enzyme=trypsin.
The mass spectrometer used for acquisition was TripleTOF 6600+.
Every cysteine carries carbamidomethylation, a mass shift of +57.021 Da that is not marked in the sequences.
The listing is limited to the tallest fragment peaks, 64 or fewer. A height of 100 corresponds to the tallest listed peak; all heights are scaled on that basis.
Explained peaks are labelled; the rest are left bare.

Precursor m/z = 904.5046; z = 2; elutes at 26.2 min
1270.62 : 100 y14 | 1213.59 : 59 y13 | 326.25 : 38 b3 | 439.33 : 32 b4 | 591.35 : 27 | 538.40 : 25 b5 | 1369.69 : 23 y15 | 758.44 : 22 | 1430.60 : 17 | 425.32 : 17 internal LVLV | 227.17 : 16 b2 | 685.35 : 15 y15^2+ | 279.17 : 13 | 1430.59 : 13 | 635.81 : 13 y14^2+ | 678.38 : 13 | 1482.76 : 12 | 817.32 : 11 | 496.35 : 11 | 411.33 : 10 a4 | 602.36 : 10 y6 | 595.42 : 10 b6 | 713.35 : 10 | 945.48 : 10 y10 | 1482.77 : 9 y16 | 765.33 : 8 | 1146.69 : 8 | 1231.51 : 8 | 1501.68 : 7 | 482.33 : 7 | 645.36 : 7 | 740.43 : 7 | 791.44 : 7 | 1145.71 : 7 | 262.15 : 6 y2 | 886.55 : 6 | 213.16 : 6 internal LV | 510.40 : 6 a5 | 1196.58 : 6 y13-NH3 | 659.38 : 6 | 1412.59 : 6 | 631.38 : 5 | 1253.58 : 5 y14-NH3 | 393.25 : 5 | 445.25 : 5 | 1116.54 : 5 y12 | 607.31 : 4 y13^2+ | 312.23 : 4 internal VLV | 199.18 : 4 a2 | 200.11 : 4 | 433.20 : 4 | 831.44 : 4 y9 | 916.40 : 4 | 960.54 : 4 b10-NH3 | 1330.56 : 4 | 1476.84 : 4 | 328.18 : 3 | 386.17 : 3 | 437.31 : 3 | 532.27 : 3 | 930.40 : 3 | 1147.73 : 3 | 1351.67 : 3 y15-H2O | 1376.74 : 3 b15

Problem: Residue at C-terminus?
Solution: R, that is, arginine.

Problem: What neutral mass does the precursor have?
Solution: 1806.995 Da. Working: subtract the proton mass 1.00728 from the m/z, then multiply by 2.

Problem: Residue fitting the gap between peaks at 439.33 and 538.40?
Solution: Gap of 99.07 observed, consistent with residue mass 99.07 for valine (V).

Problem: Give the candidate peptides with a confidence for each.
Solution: LLVLVGPGNNGGDGLVASR (prob. 0.99)

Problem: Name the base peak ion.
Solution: For m/z 1270.62, the assignment is y14: the last 14 residues (GPGNNGGDGLVASR), charge 1+.